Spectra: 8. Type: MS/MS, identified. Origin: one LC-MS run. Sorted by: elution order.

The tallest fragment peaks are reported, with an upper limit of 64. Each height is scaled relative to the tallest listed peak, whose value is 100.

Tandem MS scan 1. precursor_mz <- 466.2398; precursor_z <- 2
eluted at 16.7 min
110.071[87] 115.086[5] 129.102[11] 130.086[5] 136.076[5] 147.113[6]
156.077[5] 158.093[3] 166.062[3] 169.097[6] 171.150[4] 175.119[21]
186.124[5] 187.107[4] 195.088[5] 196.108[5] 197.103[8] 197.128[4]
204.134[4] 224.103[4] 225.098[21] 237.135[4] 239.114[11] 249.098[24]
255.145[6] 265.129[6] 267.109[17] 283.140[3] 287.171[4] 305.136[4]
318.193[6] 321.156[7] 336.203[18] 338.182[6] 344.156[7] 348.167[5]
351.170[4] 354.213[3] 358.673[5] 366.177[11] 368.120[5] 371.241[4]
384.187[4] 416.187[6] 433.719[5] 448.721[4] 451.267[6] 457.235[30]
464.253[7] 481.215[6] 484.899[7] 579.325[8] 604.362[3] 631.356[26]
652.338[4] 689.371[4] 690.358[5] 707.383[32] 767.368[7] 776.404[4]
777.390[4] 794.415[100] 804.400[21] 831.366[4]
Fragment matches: 110.071 -> Imm-H, 136.076 -> Imm-Y, 158.093 -> y1-NH3, 175.119 -> y1, 197.103 -> a2, 225.098 -> b2, 321.156 -> y2-NH3, 338.182 -> y2, 344.156 -> int. SQQ, 451.267 -> y3, 457.235 -> p-H2O²⁺, 481.215 -> b4, 579.325 -> y4, 690.358 -> y5-NH3, 707.383 -> y5, 776.404 -> y6-H2O, 777.390 -> y6-NH3, 794.415 -> y6
First choice: HSQQLYR (prob. 0.99)
Chemical formula: C40H62N14O12
Mass error: -2.3 ppm
Bonds covered: 6 of 6
Protein match: Protein EFR3 homolog B (EFR3B, Q9Y2G0)
Residues: 521-527
Order not shown by the fragments: none

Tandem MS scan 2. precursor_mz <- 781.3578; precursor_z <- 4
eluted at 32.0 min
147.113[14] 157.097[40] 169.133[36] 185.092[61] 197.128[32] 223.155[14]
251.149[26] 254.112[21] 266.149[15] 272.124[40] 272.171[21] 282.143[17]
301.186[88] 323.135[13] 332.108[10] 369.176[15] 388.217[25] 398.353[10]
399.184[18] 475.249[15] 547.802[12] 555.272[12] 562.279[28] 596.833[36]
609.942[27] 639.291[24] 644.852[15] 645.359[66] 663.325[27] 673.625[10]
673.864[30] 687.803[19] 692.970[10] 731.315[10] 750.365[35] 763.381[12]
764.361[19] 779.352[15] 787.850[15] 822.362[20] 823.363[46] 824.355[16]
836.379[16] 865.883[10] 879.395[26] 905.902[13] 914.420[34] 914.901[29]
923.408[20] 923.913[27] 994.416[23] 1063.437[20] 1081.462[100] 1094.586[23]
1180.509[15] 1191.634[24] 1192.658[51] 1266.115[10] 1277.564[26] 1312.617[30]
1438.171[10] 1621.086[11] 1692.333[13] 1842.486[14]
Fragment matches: 147.113 -> y1, 157.097 -> a2, 169.133 -> int. PV-CO, 185.092 -> b2, 197.128 -> int. PV, 254.112 -> b3-H2O, 272.124 -> b3, 282.143 -> int. PSP, 301.186 -> y3, 332.108 -> int. SN(+0.98)E, 369.176 -> b4, 388.217 -> y4, 399.184 -> int. PVSN(+0.98), 475.249 -> y5, 562.279 -> y6, 639.291 -> y13²⁺, 663.325 -> y7, 750.365 -> y8, 764.361 -> b9-H2O, 787.850 -> y16-H2O²⁺, 823.363 -> b17²⁺, 879.395 -> y9, 914.420 -> b19-H2O²⁺, 914.901 -> b19-NH3²⁺, 923.408 -> b19²⁺, 923.913 -> b19²⁺ 13C, 994.416 -> y10, 1063.437 -> y11-H2O, 1081.462 -> y11, 1277.564 -> y13
First choice: SPSPSSPAAVNHHSSSDISPVSN(+0.98)ESTSSSPGK (prob. 0.90)
Chemical formula: C127H200N38O54
Mass error: -1.6 ppm
Bonds covered: 15 of 31
Protein match: Peroxisomal membrane protein PEX14 (PEX14, O75381)
Residues: 247-278
Order not shown by the fragments: S1-P2, S5-D17, I18-S19, P20-V21, P30-G31

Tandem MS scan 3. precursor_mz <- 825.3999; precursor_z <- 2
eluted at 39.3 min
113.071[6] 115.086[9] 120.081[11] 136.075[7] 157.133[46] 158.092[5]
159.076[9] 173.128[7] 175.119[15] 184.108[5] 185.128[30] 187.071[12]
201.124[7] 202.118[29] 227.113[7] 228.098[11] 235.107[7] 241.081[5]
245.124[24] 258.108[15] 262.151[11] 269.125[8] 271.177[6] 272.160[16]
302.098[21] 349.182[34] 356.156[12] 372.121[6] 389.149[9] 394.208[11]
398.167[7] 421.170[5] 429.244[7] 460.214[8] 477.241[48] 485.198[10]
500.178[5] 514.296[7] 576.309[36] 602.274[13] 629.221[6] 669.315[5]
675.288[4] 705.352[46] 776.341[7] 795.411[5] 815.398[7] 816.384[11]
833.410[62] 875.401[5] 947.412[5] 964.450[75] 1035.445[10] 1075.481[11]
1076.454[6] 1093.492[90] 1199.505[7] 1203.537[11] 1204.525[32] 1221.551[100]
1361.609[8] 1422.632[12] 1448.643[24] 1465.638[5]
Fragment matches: 157.133 -> a2, 158.092 -> y1-NH3, 173.128 -> int. LS-CO, 175.119 -> y1, 185.128 -> b2, 201.124 -> int. LS, 245.124 -> y2-NH3, 258.108 -> int. QE, 262.151 -> y2, 272.160 -> b3, 349.182 -> y3, 389.149 -> int. QEM, 429.244 -> b4, 460.214 -> y4-NH3, 477.241 -> y4, 576.309 -> y5, 602.274 -> y10-H2O²⁺, 669.315 -> b6-NH3, 705.352 -> y6, 815.398 -> y7-H2O, 833.410 -> y7, 964.450 -> y8, 1075.481 -> y9-H2O, 1093.492 -> y9, 1203.537 -> y10-H2O, 1204.525 -> y10-NH3, 1221.551 -> y10, 1361.609 -> y11-NH3, 1448.643 -> y12-NH3
First choice: ALSR(+0.98)QEMQEVQSSR (prob. 0.99)
Chemical formula: C65H112N22O26S
Mass error: +0.8 ppm
Bonds covered: 12 of 13
Protein match: Heterogeneous nuclear ribonucleoproteins A2/B1 (HNRNPA2B1, P22626)
Residues: 187-200
Order not shown by the fragments: A1-L2

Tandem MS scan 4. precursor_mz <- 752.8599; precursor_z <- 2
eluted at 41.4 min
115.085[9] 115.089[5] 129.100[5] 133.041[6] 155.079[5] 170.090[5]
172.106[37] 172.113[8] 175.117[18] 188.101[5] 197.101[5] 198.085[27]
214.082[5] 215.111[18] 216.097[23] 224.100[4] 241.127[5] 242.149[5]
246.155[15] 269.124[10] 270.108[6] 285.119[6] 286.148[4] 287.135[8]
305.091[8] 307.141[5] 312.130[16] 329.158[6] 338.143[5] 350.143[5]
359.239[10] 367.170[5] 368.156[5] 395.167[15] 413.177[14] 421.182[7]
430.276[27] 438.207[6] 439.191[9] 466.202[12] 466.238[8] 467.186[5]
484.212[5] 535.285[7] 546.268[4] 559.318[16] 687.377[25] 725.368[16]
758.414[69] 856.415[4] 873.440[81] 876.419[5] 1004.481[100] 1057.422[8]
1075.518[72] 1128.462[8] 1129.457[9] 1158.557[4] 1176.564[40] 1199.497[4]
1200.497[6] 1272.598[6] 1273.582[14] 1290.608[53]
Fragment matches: 175.117 -> y1, 188.101 -> int. NT-CO, 197.101 -> b2-H2O, 198.085 -> b2-NH3, 215.111 -> b2, 216.097 -> int. NT, 246.155 -> y2, 269.124 -> int. NTA-H2O, 287.135 -> int. NTA, 312.130 -> b3-NH3, 329.158 -> b3, 359.239 -> y3, 413.177 -> b4-NH3, 430.276 -> y4, 484.212 -> b5-NH3, 559.318 -> y5, 687.377 -> y6, 758.414 -> y7, 856.415 -> y8-NH3, 873.440 -> y8, 1004.481 -> y9, 1075.518 -> y10, 1128.462 -> b11-H2O, 1129.457 -> b11-NH3, 1158.557 -> y11-H2O, 1176.564 -> y11, 1272.598 -> y12-H2O, 1273.582 -> y12-NH3, 1290.608 -> y12
First choice: GR(+0.98)NTAMDAQEALAR (prob. 0.99)
Chemical formula: C59H101N21O23S
Mass error: -3.1 ppm
Bonds covered: 12 of 13
Protein match: Arginine/serine-rich coiled-coil protein 2 (RSRC2, Q7L4I2)
Residues: 228-241
Order not shown by the fragments: G1-R2

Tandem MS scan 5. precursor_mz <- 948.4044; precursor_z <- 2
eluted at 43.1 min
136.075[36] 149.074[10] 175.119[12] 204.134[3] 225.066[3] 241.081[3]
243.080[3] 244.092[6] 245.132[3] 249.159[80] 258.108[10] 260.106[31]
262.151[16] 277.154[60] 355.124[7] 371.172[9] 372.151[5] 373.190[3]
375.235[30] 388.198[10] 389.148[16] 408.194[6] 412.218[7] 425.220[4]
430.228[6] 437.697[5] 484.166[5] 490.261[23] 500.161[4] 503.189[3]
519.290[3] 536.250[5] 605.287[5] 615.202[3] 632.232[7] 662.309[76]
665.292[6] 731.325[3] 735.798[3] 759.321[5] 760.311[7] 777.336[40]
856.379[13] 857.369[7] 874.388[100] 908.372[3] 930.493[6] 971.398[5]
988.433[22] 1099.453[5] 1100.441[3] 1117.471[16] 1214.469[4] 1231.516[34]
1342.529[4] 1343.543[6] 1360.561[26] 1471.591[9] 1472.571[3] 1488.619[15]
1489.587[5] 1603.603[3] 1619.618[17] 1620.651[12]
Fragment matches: 136.075 -> Imm-Y, 175.119 -> y1, 244.092 -> int. EN, 245.132 -> int. IM, 249.159 -> a2, 258.108 -> int. QE, 260.106 -> int. MQ, 262.151 -> y2, 277.154 -> b2, 372.151 -> int. QEN, 373.190 -> int. IMQ, 375.235 -> y3, 389.148 -> int. MQE, 408.194 -> b3, 437.697 -> y8²⁺, 490.261 -> y4, 500.161 -> int. PN(+0.98)GDD, 503.189 -> int. MQEN, 536.250 -> b4, 605.287 -> y5, 662.309 -> y6, 665.292 -> b5, 759.321 -> y7-H2O, 760.311 -> y7-NH3, 777.336 -> y7, 856.379 -> y8-H2O, 857.369 -> y8-NH3, 874.388 -> y8, 908.372 -> b7, 971.398 -> y9-NH3, 988.433 -> y9, 1099.453 -> y10-H2O, 1100.441 -> y10-NH3, 1117.471 -> y10, 1231.516 -> y11, 1343.543 -> y12-NH3, 1360.561 -> y12, 1471.591 -> y13-NH3, 1488.619 -> y13
First choice: YIMQENENPN(+0.98)GDDISR (prob. 0.99)
Chemical formula: C77H118N22O32S
Mass error: -3.2 ppm
Bonds covered: 14 of 15
Protein match: Follistatin-related protein 5 (FSTL5, Q8N475)
Residues: 160-175
Order not shown by the fragments: Y1-I2

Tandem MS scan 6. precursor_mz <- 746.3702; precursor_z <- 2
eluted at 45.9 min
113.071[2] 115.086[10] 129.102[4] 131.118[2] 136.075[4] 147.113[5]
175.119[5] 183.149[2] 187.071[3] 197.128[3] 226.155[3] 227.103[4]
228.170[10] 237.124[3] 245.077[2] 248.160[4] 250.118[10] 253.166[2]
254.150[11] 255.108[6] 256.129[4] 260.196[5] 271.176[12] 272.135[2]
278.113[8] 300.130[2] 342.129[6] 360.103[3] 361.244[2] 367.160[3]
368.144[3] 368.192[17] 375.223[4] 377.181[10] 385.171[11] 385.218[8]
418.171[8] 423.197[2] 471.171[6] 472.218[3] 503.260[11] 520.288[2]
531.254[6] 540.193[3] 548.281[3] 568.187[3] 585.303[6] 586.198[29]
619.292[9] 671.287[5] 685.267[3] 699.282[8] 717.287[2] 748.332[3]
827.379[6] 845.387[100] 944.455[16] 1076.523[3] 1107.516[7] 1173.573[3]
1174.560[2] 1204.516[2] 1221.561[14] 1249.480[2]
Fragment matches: 129.102 -> y1-H2O, 136.075 -> Imm-Y, 147.113 -> y1, 197.128 -> int. VP, 227.103 -> int. PE, 245.077 -> int. ED, 250.118 -> int. NY-CO, 253.166 -> b2-H2O, 254.150 -> b2-NH3, 260.196 -> y2, 271.176 -> b2, 272.135 -> int. R(+0.98)N, 278.113 -> int. NY, 342.129 -> int. PED, 360.103 -> int. DED, 368.192 -> b3-NH3, 375.223 -> y3, 377.181 -> int. NYV, 385.218 -> b3, 423.197 -> y7²⁺, 471.171 -> int. PEDE, 520.288 -> a4, 531.254 -> b4-NH3, 548.281 -> b4, 586.198 -> int. PEDED, 619.292 -> y5, 699.282 -> int. PEDEDL, 748.332 -> y6, 827.379 -> y7-H2O, 845.387 -> y7, 944.455 -> y8, 1107.516 -> y9, 1221.561 -> y10
First choice: LR(+0.98)NYVPEDEDLK (prob. 0.99)
Chemical formula: C65H102N16O24
Mass error: +0.4 ppm
Bonds covered: 9 of 11
Protein match: Coiled-coil domain-containing protein 12 (CCDC12, Q8WUD4)
Residues: 59-70
Order not shown by the fragments: L1-R2, D8-E9

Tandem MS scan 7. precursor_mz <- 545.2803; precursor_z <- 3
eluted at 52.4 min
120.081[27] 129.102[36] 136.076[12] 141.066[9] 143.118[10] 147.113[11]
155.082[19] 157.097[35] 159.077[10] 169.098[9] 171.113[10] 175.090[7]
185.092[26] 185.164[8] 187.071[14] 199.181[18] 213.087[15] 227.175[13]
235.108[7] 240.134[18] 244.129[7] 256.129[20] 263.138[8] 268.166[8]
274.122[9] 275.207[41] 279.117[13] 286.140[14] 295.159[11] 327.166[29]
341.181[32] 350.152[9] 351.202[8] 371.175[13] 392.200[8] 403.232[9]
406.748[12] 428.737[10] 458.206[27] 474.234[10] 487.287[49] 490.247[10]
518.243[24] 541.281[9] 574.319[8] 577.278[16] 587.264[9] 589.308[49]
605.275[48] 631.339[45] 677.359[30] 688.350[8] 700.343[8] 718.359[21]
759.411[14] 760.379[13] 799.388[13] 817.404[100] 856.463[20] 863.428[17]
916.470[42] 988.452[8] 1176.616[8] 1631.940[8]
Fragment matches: 120.081 -> Imm-F, 129.102 -> y1-H2O, 147.113 -> y1, 157.097 -> a2, 159.077 -> int. GE-CO, 169.098 -> int. PA, 185.092 -> b2, 187.071 -> int. GE, 213.087 -> int. PD, 240.134 -> int. PAA, 244.129 -> int. DK, 256.129 -> b3, 274.122 -> int. AAM, 275.207 -> y2, 279.117 -> int. MF, 286.140 -> int. VGE, 327.166 -> b4, 341.181 -> int. PDK, 350.152 -> int. AMF, 371.175 -> int. PAAM, 392.200 -> int. MFL, 458.206 -> b5, 487.287 -> y4, 518.243 -> int. PAAMF, 574.319 -> y5, 577.278 -> a6, 587.264 -> b6-H2O, 605.275 -> b6, 631.339 -> y6, 700.343 -> b7-H2O, 718.359 -> b7, 760.379 -> y7, 799.388 -> y8-H2O, 817.404 -> y8, 916.470 -> y9, 1176.616 -> y11
First choice: SPAAMFLVGEGSPDKK (prob. 0.99)
Chemical formula: C72H116N18O23S
Mass error: +0.6 ppm
Bonds covered: 13 of 15
Protein match: Tubby-related protein 1 (TULP1, O00294)
Residues: 219-234
Order not shown by the fragments: S1-P2, P13-D14

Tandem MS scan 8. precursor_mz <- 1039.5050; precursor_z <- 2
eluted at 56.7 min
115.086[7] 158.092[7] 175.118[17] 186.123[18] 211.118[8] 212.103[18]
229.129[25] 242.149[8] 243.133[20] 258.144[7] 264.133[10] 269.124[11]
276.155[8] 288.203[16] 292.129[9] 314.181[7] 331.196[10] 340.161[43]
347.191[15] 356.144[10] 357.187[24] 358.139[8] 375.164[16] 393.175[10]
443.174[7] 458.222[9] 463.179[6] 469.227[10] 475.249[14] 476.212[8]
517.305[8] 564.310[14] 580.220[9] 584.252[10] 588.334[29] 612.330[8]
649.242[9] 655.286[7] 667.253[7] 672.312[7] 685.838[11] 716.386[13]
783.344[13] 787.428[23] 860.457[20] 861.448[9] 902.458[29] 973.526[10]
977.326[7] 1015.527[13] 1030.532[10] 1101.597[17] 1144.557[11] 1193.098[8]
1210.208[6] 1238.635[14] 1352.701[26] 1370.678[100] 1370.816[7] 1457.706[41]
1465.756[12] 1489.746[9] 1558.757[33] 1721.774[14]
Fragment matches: 211.118 -> b2-H2O, 212.103 -> b2-NH3, 229.129 -> b2, 242.149 -> int. QL, 243.133 -> int. EI, 258.144 -> y2-H2O, 264.133 -> int. QY-CO, 276.155 -> y2, 292.129 -> int. QY, 340.161 -> b3-NH3, 347.191 -> y3, 356.144 -> int. PEE, 357.187 -> b3, 375.164 -> int. QYT-H2O, 393.175 -> int. QYT, 443.174 -> int. SPEE, 458.222 -> y4-NH3, 469.227 -> int. PEEI, 475.249 -> y4, 584.252 -> int. PEEID, 588.334 -> y5, 685.838 -> y12²⁺, 716.386 -> y6, 787.428 -> y7, 902.458 -> y8, 1370.678 -> y12, 1457.706 -> y13, 1558.757 -> y14
First choice: AR(+0.98)QYTSPEEIDAQLQAEK (prob. 0.99)
Chemical formula: C88H140N24O34
Mass error: -0.4 ppm
Bonds covered: 12 of 17
Protein match: 28 kDa heat- and acid-stable phosphoprotein (PDAP1, Q13442)
Residues: 14-31
Order not shown by the fragments: A1-R2, P7-I10, E17-K18

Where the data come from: Organism(s): Homo sapiens. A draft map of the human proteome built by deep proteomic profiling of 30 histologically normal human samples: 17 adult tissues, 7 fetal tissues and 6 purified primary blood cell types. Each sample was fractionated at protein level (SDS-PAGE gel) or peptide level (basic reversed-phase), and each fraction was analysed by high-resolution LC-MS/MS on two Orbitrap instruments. Sample conditions: clinical group: histologically normal; time: adult; material: retina; extract: basic reversed-phase peptide fractionation; method: basic reversed-phase fractionation, LTQ Orbitrap Elite; fraction: 19. Digestion of the proteins employed trypsin. Frag. method: HCD.